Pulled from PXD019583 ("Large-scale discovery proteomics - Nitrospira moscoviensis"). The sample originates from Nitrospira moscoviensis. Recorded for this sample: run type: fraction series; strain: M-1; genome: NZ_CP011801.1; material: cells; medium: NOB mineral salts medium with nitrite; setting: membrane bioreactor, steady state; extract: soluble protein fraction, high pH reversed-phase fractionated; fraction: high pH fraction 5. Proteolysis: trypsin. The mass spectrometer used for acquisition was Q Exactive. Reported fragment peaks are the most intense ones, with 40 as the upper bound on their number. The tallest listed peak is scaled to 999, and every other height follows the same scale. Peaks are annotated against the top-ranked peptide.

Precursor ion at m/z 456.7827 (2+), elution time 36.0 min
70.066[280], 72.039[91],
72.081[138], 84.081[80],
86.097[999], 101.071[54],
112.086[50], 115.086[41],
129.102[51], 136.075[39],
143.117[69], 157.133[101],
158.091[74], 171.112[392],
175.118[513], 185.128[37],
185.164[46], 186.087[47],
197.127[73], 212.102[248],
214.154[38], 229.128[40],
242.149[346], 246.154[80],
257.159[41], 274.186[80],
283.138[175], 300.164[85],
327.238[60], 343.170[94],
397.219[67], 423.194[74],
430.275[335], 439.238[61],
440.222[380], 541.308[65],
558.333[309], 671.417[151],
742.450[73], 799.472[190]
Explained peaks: 175.118 y1, 274.186 y2, 430.275 y4, 558.333 y5, 671.417 y6, 742.450 y7, 799.472 y8, 171.112 b2, 242.149 b3, 158.091 y1-NH3, 257.159 y2-NH3, 541.308 y5-NH3, 143.117 a2, 214.154 a3, 157.133 internal AL-CO, 185.128 internal AL, 186.087 internal QG, 72.081 imm V, 86.097 imm L/I, 101.071 imm Q, 112.086 imm R-NH3
Best candidate: LGALQGVVR
Confidence in the match: 0.99
PTMs: none; Calculated mass: 911.5553 Da; Precursor error: -4.8 ppm; Bond coverage: 7 of 8; Protein: Chromosome partition protein Smc (smc, A0A0K2G869); Measured neutral mass: 911.551 Da; Stretches of unproven order: G6-V7